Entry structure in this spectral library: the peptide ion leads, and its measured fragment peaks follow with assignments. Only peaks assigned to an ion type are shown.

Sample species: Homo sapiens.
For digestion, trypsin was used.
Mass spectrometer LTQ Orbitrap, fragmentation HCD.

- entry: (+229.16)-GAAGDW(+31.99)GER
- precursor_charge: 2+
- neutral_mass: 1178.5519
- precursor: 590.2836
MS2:
ion at 112.087, 14 imm. R-NH3
ion at 157.108, 3 y1-H2O
ion at 158.093, 33 y1-NH3
ion at 159.077, 9 internal GE-CO
ion at 175.119, 82 y1
ion at 187.071, 12 internal GE
ion at 230.170, 52 intact tag
ion at 244.093, 4 internal AGD
ion at 259.197, 6 a1
ion at 287.134, 4 y2-NH3
ion at 287.192, 14 b1
ion at 330.235, 13 a2
ion at 344.157, 15 y3-NH3
ion at 358.229, 19 b2
ion at 361.183, 59 y3
ion at 401.270, 5 a3
ion at 429.266, 19 b3
ion at 486.288, 20 b4
ion at 561.243, 6 y4-H2O
ion at 562.226, 7 y4-NH3
ion at 579.253, 76 y4
ion at 601.314, 100 b5
ion at 801.372, 5 b6-H2O
ion at 819.384, 16 b6
END
Chance of being right: 90%

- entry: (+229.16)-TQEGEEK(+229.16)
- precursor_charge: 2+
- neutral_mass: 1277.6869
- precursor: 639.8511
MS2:
ion at 230.170, 100 intact tag
ion at 303.223, 9 a1
ion at 331.218, 18 b1
ion at 376.276, 22 y1
ion at 431.279, 6 a2
ion at 459.276, 13 b2
ion at 487.309, 2 y2-H2O
ion at 505.319, 17 y2
ion at 560.328, 9 a3
ion at 588.319, 15 b3
ion at 630.846, 8 p-H2O(2+)
ion at 634.359, 3 y3
ion at 645.342, 7 b4
ion at 691.383, 21 y4
ion at 746.384, 6 a5
ion at 774.383, 12 b5
ion at 802.416, 3 y5-H2O
ion at 820.424, 14 y5
ion at 875.426, 5 a6
ion at 903.424, 11 b6
ion at 931.457, 6 y6-NH3
ion at 948.483, 8 y6
END
Chance of being right: 99%